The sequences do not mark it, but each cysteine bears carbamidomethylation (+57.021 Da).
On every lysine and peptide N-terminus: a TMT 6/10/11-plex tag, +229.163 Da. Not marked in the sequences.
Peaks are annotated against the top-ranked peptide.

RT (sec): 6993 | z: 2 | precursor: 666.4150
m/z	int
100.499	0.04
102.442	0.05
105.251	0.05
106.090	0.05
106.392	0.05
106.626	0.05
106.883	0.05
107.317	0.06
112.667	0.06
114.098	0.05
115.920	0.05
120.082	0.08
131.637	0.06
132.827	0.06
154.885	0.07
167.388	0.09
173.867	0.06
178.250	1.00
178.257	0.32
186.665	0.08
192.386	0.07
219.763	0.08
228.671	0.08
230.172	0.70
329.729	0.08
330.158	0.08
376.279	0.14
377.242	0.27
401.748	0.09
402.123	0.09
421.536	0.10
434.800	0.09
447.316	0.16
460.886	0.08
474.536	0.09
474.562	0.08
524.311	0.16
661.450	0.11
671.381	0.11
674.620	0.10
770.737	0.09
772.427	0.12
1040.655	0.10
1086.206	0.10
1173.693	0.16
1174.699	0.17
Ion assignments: y1 +K 376.279, y2 +A 447.316, y4 +TL 661.450, b1 +F 377.242, b2 +F 524.311, b3 +F 671.381, b4 +T 772.427, imm. F 120.082, whole tag 230.172
Peptide call: FFFTLAK
Reliability: high
Also possible: none close
Modified residues: only the fixed ones
Theoretical neutral mass: 1330.8055 Da
Mass error: +7.5 ppm
Matched intensity: 31%
Source protein: histidine kinase (Dhaf_2158, B8FS54)
Protein positions: 519-525
Taxon: Desulfitobacterium hafniense
Precursor neutral mass: 1330.815 Da
Order not fixed by the main ion series: none

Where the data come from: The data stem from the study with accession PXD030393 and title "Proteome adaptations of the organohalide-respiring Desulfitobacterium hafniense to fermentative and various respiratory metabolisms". Species: Desulfitobacterium hafniense DCB-2. The digest was prepared with trypsin. Fragmentation: HCD; instrument: Orbitrap Fusion Lumos.